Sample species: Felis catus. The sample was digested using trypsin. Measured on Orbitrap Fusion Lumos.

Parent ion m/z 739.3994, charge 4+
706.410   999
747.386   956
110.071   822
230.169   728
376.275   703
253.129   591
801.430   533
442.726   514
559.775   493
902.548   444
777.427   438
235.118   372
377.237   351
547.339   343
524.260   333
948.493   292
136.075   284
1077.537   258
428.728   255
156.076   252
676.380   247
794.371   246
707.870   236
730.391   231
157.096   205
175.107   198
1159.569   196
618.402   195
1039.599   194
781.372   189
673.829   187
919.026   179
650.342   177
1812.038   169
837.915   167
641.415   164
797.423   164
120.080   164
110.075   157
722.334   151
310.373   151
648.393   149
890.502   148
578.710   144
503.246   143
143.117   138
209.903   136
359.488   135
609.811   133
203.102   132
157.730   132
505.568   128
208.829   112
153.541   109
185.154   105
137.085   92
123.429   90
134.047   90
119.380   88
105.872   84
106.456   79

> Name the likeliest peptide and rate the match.
(+229.16)-AFPSDHYAVESQLQLHGLNIEK(+229.16)
Confidence: 98%

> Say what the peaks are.
376.275 (y1); 618.402 (y3); 902.548 (y6); 1039.599 (y7); 919.026 (y14^2); 747.386 (b5); 442.726 (b6^2); 524.260 (b7^2); 559.775 (b8^2); 673.829 (b10^2); 781.372 (b12^2); 837.915 (b13^2); 110.071 (Imm-H); 120.080 (Imm-F); 136.075 (Imm-Y); 230.169 (cleaved tag)